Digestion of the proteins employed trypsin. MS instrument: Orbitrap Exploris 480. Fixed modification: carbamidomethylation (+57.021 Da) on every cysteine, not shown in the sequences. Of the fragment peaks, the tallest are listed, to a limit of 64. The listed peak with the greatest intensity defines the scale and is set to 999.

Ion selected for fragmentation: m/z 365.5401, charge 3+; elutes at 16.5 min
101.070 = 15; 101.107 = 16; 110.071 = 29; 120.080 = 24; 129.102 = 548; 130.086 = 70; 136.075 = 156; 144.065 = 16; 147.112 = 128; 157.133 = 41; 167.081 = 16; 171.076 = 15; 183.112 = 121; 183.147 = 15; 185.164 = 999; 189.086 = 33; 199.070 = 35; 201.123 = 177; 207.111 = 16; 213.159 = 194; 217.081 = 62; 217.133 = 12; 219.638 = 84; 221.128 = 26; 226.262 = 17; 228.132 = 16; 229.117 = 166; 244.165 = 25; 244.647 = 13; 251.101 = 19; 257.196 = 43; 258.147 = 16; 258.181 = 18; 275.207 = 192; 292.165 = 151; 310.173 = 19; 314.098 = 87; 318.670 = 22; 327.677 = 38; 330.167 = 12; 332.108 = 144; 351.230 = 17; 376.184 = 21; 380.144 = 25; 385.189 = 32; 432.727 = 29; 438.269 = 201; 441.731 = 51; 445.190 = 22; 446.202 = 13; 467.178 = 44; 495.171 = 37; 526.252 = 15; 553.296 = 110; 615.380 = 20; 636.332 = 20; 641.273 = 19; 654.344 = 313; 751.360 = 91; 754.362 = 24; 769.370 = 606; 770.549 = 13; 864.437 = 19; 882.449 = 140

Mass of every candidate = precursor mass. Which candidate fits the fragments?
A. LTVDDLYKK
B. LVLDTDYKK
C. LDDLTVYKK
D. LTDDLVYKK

Pick B, LVLDTDYKK.

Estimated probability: 0.99
Fragment annotation: 101.107 [imm. K] | 129.102 [y1-H2O] | 130.086 [y1-NH3] | 136.075 [imm. Y] | 147.112 [y1] | 185.164 [a2] | 189.086 [int(DT-CO)] | 199.070 [int(DT-H2O)] | 201.123 [int(LD-CO)] | 213.159 [b2] | 217.081 [int(DT)] | 219.638 [y3++] | 229.117 [int(LD)] | 257.196 [y2-H2O] | 258.181 [y2-NH3] | 275.207 [y2] | 292.165 [int(YK)] | 314.098 [int(DTD-H2O)] | 318.670 [y5-H2O++] | 327.677 [y5++] | 330.167 [int(LDT)] | 332.108 [int(DTD)] | 376.184 [y6-H2O++] | 380.144 [int(TDY)] | 385.189 [y6++] | 432.727 [y7-H2O++] | 438.269 [y3] | 441.731 [y7++] | 445.190 [int(LDTD)] | 495.171 [int(DTDY)] | 553.296 [y4] | 636.332 [y5-H2O] | 654.344 [y5] | 751.360 [y6-H2O] | 769.370 [y6] | 864.437 [y7-H2O] | 882.449 [y7]